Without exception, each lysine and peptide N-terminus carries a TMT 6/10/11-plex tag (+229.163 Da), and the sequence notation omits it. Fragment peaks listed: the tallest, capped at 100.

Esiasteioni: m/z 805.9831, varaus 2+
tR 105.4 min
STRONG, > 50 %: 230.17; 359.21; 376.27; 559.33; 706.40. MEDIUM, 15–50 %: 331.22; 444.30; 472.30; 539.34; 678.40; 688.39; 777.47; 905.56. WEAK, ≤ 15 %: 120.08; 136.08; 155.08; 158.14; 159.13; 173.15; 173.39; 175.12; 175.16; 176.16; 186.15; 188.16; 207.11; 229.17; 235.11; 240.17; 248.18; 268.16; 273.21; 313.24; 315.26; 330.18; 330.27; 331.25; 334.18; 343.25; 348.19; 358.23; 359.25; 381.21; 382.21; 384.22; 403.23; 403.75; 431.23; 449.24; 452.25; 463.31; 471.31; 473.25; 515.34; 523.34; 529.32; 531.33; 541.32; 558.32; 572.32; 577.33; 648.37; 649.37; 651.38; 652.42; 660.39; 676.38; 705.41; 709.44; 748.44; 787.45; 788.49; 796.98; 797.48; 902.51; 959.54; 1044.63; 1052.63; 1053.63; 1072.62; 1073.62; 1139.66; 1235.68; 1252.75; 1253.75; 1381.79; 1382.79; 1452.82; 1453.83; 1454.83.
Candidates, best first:
* EISFVPGLYK [confident]
PTMs: only the fixed ones
Elemental formula: C72[13C]8H125N13[15N]2O19
Order not shown by the fragments: none
Peaks accounted for:
376.27	y(1)
539.34	y(2)
652.42	y(3)
709.44	y(4)
403.75	y(5)^2
905.56	y(6)
1052.63	y(7)
1139.66	y(8)
1252.75	y(9)
359.21	b(1)
472.30	b(2)
559.33	b(3)
706.40	b(4)
902.51	b(6)
959.54	b(7)
1072.62	b(8)
1235.68	b(9)
359.25	y(1)-NH3
541.32	b(3)-H2O
688.39	b(4)-H2O
787.45	b(5)-H2O
331.22	a(1)
444.30	a(2)
531.33	a(3)
678.40	a(4)
1044.63	a(8)
796.98	parent-H2O^2
155.08	int PG
207.11	int SF-CO
235.11	int SF
268.16	int PGL
330.18	int ISF-H2O
334.18	int SFV
348.19	int ISF
431.23	int SFVP
120.08	imm(F)
136.08	imm(Y)
230.17	intact tag
797.48	parent-H2O^2 isotope
1053.63	y(7) isotope
1073.62	b(8) isotope
1253.75	y(9) isotope

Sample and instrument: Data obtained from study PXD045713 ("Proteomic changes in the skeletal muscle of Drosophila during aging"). Material from Drosophila melanogaster was analysed. Sample details: run type: fraction series; strain: w1118; material: thorax (skeletal muscle), male; mixed conditions: age 1 week and 8 weeks; fraction: 4. Protease used: trypsin. MS2 spectra: HCD, acquired on Orbitrap Fusion.